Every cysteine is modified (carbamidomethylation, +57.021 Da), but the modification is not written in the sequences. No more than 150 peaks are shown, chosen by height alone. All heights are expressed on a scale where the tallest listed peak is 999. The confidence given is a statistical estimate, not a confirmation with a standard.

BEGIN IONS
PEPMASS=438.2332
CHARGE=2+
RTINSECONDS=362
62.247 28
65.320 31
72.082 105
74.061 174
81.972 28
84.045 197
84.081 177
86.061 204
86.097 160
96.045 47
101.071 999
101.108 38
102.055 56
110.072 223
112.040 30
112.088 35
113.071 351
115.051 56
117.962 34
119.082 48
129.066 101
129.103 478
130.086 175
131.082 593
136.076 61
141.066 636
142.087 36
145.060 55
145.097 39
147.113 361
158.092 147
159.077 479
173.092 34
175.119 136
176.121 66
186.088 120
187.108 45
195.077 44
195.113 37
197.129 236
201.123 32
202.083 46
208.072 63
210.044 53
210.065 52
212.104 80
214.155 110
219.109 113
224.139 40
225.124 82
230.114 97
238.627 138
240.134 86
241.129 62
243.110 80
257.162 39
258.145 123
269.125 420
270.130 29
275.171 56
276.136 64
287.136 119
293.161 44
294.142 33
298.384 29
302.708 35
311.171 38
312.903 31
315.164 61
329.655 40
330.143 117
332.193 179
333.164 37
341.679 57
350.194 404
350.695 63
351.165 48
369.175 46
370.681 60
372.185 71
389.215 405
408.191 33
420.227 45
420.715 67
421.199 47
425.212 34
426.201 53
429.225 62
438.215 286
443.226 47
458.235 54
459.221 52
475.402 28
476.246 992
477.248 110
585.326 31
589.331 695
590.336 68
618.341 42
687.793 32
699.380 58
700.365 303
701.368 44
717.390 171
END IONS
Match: GTQLSGGQK
Probability correct: 0.99
Mods: none | Bond coverage: 7 of 8 | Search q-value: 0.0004 | Precursor neutral mass: 874.452 Da | Order not fixed by the main ion series: G1-T2
Marked peaks: Q immonium (101.071), y5 (476.246), y6 (589.331), b2-H2O (141.066), a2 (131.082), b2 (159.077), y1-H2O (129.103), b3-H2O (269.125), y4 (389.215), y7-H2O++ (350.194), y1 (147.113), y7-NH3 (700.365), Q-NH3 immonium (84.045), y3 (332.193), K-NH3 immonium (84.081), y1-NH3 (130.086), T immonium (74.061), y7 (717.390), L/I immonium (86.097), GQ-CO internal (158.092), y5++ (238.627), y2-NH3 (258.145), GQ internal (186.088), b3 (287.136), SGGQ internal (330.143), y5 13C (477.248), y5-NH3++ (230.114), GGQ internal (243.110), y4-NH3 (372.185), y6 13C (590.336), y7-H2O++ 13C (350.695), p-H2O++ (429.225), y3-NH3 (315.164), y7-H2O (699.380), y2 (275.171), GG internal (115.051), SG internal (145.060), y5-H2O (458.235), y5-NH3 (459.221), SGG internal (202.083), y7-NH3 13C (701.368), y2-H2O (257.162), K immonium (101.108), y4++ (195.113), LS internal (201.123), b3-H2O 13C (270.130)

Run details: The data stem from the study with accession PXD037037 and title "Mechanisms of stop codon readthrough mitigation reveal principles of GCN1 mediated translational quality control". Species listed for the study: Caenorhabditis elegans and Homo sapiens. Digested with trypsin. Instrument and fragmentation method: Q Exactive HF, HCD.